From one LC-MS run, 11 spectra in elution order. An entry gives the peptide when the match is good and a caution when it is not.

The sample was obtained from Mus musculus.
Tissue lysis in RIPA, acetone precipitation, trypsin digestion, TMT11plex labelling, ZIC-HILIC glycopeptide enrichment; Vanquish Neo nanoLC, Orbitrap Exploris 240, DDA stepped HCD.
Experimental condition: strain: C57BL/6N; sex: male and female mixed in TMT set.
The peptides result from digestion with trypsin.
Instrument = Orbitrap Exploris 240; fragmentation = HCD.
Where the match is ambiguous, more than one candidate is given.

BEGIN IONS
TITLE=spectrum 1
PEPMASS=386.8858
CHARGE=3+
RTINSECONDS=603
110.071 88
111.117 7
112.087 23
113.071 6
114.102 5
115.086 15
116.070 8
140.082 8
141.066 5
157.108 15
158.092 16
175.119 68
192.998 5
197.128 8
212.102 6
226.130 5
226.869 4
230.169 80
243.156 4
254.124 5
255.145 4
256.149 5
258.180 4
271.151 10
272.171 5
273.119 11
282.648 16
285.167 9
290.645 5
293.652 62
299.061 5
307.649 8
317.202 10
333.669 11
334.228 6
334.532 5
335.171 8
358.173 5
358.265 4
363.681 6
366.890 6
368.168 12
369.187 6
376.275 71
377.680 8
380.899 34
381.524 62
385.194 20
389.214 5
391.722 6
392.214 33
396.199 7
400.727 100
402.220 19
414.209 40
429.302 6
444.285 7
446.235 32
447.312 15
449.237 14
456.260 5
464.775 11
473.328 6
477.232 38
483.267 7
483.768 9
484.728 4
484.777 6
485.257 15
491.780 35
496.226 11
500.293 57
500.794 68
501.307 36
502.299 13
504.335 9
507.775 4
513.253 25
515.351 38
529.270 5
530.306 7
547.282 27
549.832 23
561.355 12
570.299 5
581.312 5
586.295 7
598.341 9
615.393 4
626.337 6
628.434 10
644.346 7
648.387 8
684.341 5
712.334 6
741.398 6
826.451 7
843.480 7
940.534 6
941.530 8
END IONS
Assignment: RGAEPSGGAK(+229.16) - high
What each peak is: y1 at 376.275 | y2 at 447.312 | y3 at 504.335 | y4 at 561.355 | y5 at 648.387 | b3 at 285.167 | b4 at 414.209 | b8 at 712.334 | y1-H2O at 358.265 | y2-H2O at 429.302 | b4-H2O at 396.199 | b6-H2O²⁺ at 290.645 | a8 at 684.341 | R-NH3 immonium at 112.087 | tag ion at 230.169

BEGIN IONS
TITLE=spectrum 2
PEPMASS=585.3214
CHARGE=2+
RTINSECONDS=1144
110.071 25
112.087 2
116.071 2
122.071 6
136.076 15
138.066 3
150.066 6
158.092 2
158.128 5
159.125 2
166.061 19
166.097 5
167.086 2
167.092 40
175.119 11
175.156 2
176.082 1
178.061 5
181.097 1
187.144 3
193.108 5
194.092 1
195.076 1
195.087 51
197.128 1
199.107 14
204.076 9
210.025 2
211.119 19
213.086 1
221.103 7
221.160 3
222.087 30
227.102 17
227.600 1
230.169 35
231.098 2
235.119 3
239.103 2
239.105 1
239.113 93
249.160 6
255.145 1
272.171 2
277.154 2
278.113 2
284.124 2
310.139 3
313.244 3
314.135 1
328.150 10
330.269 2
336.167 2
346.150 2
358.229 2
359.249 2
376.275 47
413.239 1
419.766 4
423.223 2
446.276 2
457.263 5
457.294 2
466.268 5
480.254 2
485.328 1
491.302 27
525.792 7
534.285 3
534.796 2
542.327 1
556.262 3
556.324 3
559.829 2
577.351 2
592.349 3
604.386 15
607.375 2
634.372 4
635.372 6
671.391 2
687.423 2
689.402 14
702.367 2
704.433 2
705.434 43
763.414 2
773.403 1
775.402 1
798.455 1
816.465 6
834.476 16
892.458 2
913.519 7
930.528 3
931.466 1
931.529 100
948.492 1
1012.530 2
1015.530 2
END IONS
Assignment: THPETLDK(+229.16) - very high
What each peak is: y1 at 376.275 | y2 at 491.302 | y3 at 604.386 | y4 at 705.434 | y5 at 834.476 | y6 at 931.529 | y6²⁺ at 466.268 | y7²⁺ at 534.796 | b2 at 239.113 | b3 at 336.167 | y1-NH3 at 359.249 | y4-H2O at 687.423 | y5-H2O at 816.465 | y6-H2O at 913.519 | y6-H2O²⁺ at 457.263 | y7-H2O²⁺ at 525.792 | b2-H2O at 221.103 | a2 at 211.119 | internal PE-CO at 199.107 | internal ET-H2O at 213.086 | internal PE at 227.102 | internal ET at 231.098 | internal HP at 235.119 | internal PET-H2O at 310.139 | internal PET at 328.150 | internal PETLD at 556.262 | H immonium at 110.071 | tag ion at 230.169

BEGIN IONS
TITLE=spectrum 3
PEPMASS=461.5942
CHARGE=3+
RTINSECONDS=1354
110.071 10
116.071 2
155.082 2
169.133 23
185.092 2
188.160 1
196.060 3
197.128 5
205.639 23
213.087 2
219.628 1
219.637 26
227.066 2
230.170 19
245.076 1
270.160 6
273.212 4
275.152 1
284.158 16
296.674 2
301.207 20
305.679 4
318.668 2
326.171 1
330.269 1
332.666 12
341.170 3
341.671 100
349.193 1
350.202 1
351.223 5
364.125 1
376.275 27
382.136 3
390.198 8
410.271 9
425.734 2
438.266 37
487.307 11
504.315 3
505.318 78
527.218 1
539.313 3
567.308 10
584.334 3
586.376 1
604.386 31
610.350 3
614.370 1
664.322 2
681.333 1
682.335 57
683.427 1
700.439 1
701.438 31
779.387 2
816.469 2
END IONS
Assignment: (+229.16)-AHEDPVEK(+229.16) - very high
What each peak is: y1 at 376.275 | y2 at 505.318 | y3 at 604.386 | y4 at 701.438 | y4²⁺ at 351.223 | y5 at 816.469 | b1 at 301.207 | b2 at 438.266 | b2²⁺ at 219.637 | b3 at 567.308 | b3²⁺ at 284.158 | b4 at 682.335 | b4²⁺ at 341.671 | b5 at 779.387 | b5²⁺ at 390.198 | y2-H2O at 487.307 | y3-H2O at 586.376 | y4-H2O at 683.427 | b3-H2O²⁺ at 275.152 | b4-H2O at 664.322 | b4-H2O²⁺ at 332.666 | a1 at 273.212 | a2 at 410.271 | a3 at 539.313 | internal PV-CO at 169.133 | internal DP-CO at 185.092 | internal PV at 197.128 | internal DP at 213.087 | internal ED-H2O at 227.066 | internal ED at 245.076 | internal PVE at 326.171 | internal HED-H2O at 364.125 | internal HED at 382.136 | H immonium at 110.071 | tag ion at 230.170

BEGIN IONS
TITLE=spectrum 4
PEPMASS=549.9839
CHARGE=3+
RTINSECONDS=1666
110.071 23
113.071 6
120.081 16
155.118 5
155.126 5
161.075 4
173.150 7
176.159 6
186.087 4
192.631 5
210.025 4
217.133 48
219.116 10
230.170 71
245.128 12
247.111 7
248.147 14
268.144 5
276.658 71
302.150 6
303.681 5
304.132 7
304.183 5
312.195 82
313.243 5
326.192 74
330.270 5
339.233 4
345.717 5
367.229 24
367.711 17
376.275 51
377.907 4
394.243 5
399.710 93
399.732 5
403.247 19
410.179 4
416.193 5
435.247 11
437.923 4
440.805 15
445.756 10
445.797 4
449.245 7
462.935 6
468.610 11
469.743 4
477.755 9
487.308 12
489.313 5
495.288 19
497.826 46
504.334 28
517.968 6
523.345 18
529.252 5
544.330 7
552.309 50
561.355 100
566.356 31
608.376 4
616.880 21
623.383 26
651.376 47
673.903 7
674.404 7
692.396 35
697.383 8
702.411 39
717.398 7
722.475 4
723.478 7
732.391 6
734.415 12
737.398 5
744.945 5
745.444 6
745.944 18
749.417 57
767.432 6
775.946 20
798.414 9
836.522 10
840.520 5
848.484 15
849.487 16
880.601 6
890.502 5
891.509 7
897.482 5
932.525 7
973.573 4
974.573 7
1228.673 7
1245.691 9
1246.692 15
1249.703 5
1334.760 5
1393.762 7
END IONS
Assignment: PFGNTHNK(+229.16)FK(+229.16) - very high
What each peak is: y1 at 376.275 | y2 at 523.345 | y3 at 880.601 | y3²⁺ at 440.805 | y4²⁺ at 497.826 | y5²⁺ at 566.356 | y6²⁺ at 616.880 | y7²⁺ at 673.903 | y8²⁺ at 702.411 | y8³⁺ at 468.610 | y9²⁺ at 775.946 | b2 at 245.128 | b3 at 302.150 | b4 at 416.193 | y4-NH3²⁺ at 489.313 | y9-NH3²⁺ at 767.432 | a2 at 217.133 | internal GNTH at 410.179 | H immonium at 110.071 | F immonium at 120.081 | tag ion at 230.170 | y7²⁺ 13C at 674.404

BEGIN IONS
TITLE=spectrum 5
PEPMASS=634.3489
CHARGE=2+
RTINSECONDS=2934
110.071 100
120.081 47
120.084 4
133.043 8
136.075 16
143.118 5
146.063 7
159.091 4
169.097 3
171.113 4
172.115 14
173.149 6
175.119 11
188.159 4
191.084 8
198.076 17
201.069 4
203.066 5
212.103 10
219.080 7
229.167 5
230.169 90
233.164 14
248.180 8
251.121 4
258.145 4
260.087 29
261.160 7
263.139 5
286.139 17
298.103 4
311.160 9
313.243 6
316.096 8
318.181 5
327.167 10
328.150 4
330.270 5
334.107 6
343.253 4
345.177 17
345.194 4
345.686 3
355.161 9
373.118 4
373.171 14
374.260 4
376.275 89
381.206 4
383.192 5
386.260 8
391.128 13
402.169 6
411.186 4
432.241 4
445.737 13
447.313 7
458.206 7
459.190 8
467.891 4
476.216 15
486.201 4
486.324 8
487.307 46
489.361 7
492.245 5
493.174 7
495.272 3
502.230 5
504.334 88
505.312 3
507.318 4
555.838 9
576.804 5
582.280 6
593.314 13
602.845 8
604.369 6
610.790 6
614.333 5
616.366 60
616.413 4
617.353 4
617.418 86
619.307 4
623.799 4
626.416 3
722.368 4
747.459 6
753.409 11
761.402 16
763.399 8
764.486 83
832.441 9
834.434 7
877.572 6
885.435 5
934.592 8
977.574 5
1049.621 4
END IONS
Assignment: MSDGLFLQK(+229.16) - very high
What each peak is: y1 at 376.275 | y2 at 504.334 | y3 at 617.418 | y4 at 764.486 | y5 at 877.572 | y6 at 934.592 | y7 at 1049.621 | b2 at 219.080 | b3 at 334.107 | b4 at 391.128 | y2-H2O at 486.324 | y2-NH3 at 487.307 | y4-NH3 at 747.459 | b2-H2O at 201.069 | b3-H2O at 316.096 | b4-H2O at 373.118 | b5-H2O at 486.201 | a2 at 191.084 | internal SDG at 260.087 | internal DGL at 286.139 | internal GLF at 318.181 | internal SDGL at 373.171 | F immonium at 120.081 | tag ion at 230.169

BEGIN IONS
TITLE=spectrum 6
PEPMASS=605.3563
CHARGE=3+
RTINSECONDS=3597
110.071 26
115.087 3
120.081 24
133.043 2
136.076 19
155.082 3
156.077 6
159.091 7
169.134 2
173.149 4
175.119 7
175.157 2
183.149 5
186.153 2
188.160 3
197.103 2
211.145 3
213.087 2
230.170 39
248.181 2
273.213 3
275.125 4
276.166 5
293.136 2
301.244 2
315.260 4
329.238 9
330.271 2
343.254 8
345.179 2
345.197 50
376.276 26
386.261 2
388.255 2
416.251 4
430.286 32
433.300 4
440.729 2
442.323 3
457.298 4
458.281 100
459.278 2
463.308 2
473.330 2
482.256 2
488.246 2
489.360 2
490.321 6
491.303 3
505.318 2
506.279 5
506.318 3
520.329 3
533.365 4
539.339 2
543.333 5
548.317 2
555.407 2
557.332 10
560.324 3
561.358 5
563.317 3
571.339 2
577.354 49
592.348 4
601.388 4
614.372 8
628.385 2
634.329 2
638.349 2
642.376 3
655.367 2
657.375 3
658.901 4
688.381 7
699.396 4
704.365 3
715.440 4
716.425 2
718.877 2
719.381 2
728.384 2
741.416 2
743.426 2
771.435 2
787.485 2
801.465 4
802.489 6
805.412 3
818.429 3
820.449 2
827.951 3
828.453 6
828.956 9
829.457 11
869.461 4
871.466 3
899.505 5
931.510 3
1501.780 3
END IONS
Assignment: (+229.16)-TQTQILQGLIPDTR with an M+1 precursor - low
What each peak is: y1 at 175.119 | y2 at 276.166 | y4 at 488.246 | y7 at 771.435 | b2 at 459.278 | b3 at 560.324 | b4 at 688.381 | b5 at 801.465 | tag ion at 230.170

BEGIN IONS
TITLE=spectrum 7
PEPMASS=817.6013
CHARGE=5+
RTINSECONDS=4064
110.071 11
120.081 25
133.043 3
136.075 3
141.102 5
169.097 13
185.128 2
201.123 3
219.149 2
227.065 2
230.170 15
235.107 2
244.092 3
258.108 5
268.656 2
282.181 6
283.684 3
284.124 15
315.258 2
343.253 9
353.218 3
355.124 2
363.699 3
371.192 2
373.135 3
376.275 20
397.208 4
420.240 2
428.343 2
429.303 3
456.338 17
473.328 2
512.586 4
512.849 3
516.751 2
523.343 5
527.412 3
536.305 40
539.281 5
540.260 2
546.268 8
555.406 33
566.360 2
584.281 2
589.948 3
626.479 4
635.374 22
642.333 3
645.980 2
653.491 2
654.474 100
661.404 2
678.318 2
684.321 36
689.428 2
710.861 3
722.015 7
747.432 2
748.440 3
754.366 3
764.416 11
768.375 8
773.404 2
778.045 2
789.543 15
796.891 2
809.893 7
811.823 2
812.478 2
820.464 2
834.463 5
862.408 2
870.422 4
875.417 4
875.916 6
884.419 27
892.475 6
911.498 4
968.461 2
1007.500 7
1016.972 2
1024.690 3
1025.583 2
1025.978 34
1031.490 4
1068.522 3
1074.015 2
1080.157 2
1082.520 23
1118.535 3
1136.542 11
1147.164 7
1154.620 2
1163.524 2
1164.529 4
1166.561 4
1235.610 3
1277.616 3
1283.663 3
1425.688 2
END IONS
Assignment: (+229.16)-KAHC(+57.02)LSEVEHDTMPADLPAIAADFVEDQEVC(+57.02)K(+229.16) - very high
What each peak is: y1 at 376.275 | y2 at 536.305 | y2²⁺ at 268.656 | y3 at 635.374 | y4 at 764.416 | y5 at 892.475 | y6 at 1007.500 | y7 at 1136.542 | y8 at 1235.610 | b2 at 429.303 | b3 at 566.360 | b3²⁺ at 283.684 | b4²⁺ at 363.699 | b5²⁺ at 420.240 | b8 at 1154.620 | b9 at 1283.663 | b9²⁺ at 642.333 | b10²⁺ at 710.861 | b11²⁺ at 768.375 | b11³⁺ at 512.586 | b12³⁺ at 546.268 | b13²⁺ at 884.419 | b13³⁺ at 589.948 | b15²⁺ at 968.461 | b15³⁺ at 645.980 | b16²⁺ at 1025.978 | b16³⁺ at 684.321 | b17²⁺ at 1082.520 | b17³⁺ at 722.015 | b18³⁺ at 754.366 | b19²⁺ at 1166.561 | b19³⁺ at 778.045 | y7-H2O at 1118.535 | b12-H2O²⁺ at 809.893 | b13-H2O²⁺ at 875.417 | b16-H2O²⁺ at 1016.972 | b17-NH3²⁺ at 1074.015 | internal PA-CO at 141.102 | internal PA at 169.097 | internal AI at 185.128 | internal LS at 201.123 | internal DQ at 244.092 | internal QE at 258.108 | internal LPA at 282.181 | internal PAD at 284.124 | internal PAIA at 353.218 | internal EDQ-H2O at 355.124 | internal IAAD at 371.192 | internal EDQ at 373.135 | internal PADL at 397.208 | internal PAIAAD at 539.281 | H immonium at 110.071 | F immonium at 120.081 | C(cam) immonium at 133.043 | tag ion at 230.170 | b13-H2O²⁺ 13C at 875.916

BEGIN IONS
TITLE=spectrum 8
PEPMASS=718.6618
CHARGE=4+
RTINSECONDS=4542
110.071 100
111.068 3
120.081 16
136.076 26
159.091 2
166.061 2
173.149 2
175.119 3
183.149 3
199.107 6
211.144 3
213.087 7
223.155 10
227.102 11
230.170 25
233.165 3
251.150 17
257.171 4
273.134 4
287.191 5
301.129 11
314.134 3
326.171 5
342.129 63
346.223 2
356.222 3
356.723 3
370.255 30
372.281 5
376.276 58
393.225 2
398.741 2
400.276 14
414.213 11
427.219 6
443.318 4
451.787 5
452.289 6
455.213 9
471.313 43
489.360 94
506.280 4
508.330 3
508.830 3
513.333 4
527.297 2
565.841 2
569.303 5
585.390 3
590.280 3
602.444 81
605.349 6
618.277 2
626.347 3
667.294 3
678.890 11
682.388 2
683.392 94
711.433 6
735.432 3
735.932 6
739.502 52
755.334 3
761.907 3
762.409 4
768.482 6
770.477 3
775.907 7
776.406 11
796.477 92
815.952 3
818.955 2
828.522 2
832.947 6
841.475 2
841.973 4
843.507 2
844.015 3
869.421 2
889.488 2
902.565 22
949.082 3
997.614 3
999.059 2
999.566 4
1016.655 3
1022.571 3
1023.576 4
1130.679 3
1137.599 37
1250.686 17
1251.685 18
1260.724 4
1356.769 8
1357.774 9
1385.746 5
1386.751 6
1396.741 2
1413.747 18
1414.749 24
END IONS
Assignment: unidentified

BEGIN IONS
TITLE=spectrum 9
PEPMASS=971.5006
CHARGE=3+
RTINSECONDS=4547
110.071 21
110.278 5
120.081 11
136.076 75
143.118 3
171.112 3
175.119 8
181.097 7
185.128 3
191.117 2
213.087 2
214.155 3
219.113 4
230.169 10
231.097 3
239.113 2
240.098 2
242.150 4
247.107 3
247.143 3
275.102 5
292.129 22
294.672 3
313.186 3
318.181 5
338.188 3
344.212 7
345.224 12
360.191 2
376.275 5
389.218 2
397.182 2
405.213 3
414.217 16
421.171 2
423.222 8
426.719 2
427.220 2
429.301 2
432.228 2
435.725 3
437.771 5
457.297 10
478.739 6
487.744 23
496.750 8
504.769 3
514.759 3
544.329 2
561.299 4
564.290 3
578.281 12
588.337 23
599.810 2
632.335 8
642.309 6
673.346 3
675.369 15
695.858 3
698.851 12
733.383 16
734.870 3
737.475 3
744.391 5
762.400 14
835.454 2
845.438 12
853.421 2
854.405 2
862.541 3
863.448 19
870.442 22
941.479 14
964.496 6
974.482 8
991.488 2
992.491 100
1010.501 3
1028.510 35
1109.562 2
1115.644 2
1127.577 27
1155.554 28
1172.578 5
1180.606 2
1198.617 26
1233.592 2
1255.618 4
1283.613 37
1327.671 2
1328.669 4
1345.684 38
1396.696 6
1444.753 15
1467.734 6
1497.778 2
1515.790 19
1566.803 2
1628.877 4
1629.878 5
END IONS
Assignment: (+229.16)-NLMSSTEYQIAVFAVSAHTASEGLR with an M+1 precursor - very high
What each peak is: y1 at 175.119 | y3 at 345.224 | y5 at 561.299 | y6 at 632.335 | y7 at 733.383 | y8 at 870.442 | y8²⁺ at 435.725 | y9 at 941.479 | y10 at 1028.510 | y10²⁺ at 514.759 | y11 at 1127.577 | y11²⁺ at 564.290 | y12 at 1198.617 | y12²⁺ at 599.810 | y13 at 1345.684 | y13²⁺ at 673.346 | y14 at 1444.753 | y15 at 1515.790 | y16 at 1628.877 | b1 at 344.212 | b2 at 457.297 | b3 at 588.337 | b4 at 675.369 | b5 at 762.400 | b6 at 863.448 | b7 at 992.491 | b8 at 1155.554 | b9 at 1283.613 | b10 at 1396.696 | b11 at 1467.734 | b12 at 1566.803 | y8-NH3 at 853.421 | y8-H2O²⁺ at 426.719 | y10-H2O at 1010.501 | y11-H2O at 1109.562 | y12-H2O at 1180.606 | y13-H2O at 1327.671 | y13-NH3 at 1328.669 | y15-H2O at 1497.778 | b5-H2O at 744.391 | b6-H2O at 845.438 | b7-H2O at 974.482 | a2 at 429.301 | a6 at 835.454 | a7 at 964.496 | a9 at 1255.618 | internal AV-CO at 143.118 | internal AV at 171.112 | internal IA at 185.128 | internal FA-CO at 191.117 | internal TE-H2O at 213.087 | internal QI-CO at 214.155 | internal FA at 219.113 | internal TE at 231.097 | internal HT at 239.113 | internal QI at 242.150 | internal VF at 247.143 | internal YQ at 292.129 | internal QIA at 313.186 | internal AVF at 318.181 | internal AVFA at 389.218 | internal SAHT at 397.182 | internal YQI at 405.213 | internal EYQ at 421.171 | H immonium at 110.071 | F immonium at 120.081 | Y immonium at 136.076 | tag ion at 230.169 | y8-H2O²⁺ 13C at 427.220 | y16 13C at 1629.878

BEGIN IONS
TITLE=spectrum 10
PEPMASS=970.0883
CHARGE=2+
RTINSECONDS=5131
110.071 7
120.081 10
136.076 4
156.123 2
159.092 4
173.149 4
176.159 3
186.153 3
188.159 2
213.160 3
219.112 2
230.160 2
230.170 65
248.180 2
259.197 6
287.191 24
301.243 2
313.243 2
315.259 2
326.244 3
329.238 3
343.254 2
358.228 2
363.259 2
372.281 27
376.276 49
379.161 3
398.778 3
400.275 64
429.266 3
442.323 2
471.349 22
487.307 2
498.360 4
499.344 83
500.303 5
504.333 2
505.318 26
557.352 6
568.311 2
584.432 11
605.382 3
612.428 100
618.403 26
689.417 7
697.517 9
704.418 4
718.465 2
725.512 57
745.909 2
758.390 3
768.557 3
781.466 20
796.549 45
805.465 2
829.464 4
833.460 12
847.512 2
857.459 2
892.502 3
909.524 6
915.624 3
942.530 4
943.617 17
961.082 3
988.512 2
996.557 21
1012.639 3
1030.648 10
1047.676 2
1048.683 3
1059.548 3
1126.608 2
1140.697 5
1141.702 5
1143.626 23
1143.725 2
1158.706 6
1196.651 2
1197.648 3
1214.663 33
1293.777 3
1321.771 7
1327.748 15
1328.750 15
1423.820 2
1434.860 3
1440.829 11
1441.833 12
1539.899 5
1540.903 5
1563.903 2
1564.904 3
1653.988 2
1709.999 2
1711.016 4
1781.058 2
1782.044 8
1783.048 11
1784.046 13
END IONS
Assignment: (+229.16)-GLVLIAFSQYLQ(+0.98)K(+229.16) - very high
What each peak is: y1 at 376.276 | y2 at 505.318 | y3 at 618.403 | y4 at 781.466 | y5 at 909.524 | y6 at 996.557 | y7 at 1143.626 | y8 at 1214.663 | y9 at 1327.748 | y10 at 1440.829 | y11 at 1539.899 | b1 at 287.191 | b2 at 400.275 | b3 at 499.344 | b4 at 612.428 | b5 at 725.512 | b6 at 796.549 | b7 at 943.617 | b8 at 1030.648 | b9 at 1158.706 | b10 at 1321.771 | b11 at 1434.860 | b12 at 1563.903 | y2-H2O at 487.307 | y5-NH3 at 892.502 | y7-NH3 at 1126.608 | y8-H2O at 1196.651 | b8-H2O at 1012.639 | b9-H2O at 1140.697 | a1 at 259.197 | a2 at 372.281 | a3 at 471.349 | a4 at 584.432 | a5 at 697.517 | a6 at 768.557 | a7 at 915.624 | a10 at 1293.777 | prec-H2O²⁺ at 961.082 | internal LV at 213.160 | internal AF at 219.112 | internal LVL at 326.244 | internal SQY at 379.161 | F immonium at 120.081 | Y immonium at 136.076 | tag ion at 230.170 | b9-H2O 13C at 1141.702 | y8-H2O 13C at 1197.648 | y9 13C at 1328.750 | y10 13C at 1441.833 | y11 13C at 1540.903 | b12 13C at 1564.904

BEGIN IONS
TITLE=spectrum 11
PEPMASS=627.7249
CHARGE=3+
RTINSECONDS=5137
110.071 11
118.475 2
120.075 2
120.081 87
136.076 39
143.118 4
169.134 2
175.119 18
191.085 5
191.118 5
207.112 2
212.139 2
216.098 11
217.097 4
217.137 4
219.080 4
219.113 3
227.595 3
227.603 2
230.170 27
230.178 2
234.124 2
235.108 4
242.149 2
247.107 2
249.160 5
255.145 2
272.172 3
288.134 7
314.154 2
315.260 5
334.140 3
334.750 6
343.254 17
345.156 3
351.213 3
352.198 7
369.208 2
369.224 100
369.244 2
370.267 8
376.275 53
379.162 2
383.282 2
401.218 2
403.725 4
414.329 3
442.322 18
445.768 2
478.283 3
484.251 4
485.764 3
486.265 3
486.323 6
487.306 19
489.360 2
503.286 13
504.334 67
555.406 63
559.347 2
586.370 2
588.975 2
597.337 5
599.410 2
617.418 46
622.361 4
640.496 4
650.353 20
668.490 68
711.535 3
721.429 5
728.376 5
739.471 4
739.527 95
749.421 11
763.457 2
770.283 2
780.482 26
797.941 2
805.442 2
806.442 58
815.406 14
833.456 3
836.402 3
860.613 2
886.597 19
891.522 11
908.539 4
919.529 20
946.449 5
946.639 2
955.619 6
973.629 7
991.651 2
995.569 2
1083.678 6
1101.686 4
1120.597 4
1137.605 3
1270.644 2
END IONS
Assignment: (+229.16)-LVLIAFSQYLQK(+229.16) - very high
What each peak is: y1 at 376.275 | y2 at 504.334 | y3 at 617.418 | y4 at 780.482 | y5 at 908.539 | y6 at 995.569 | b1 at 343.254 | b2 at 442.322 | b3 at 555.406 | b4 at 668.490 | b5 at 739.527 | b6 at 886.597 | b7 at 973.629 | b8 at 1101.686 | y2-H2O at 486.323 | y2-NH3 at 487.306 | y3-H2O at 599.410 | y4-NH3 at 763.457 | b7-H2O at 955.619 | b8-H2O at 1083.678 | a1 at 315.260 | a2 at 414.329 | a4 at 640.496 | a5 at 711.535 | internal AF-CO at 191.118 | internal FS-CO at 207.112 | internal SQ at 216.098 | internal FS-H2O at 217.097 | internal AF at 219.113 | internal FS at 235.108 | internal LQ at 242.149 | internal SQY at 379.162 | F immonium at 120.081 | Y immonium at 136.076 | tag ion at 230.170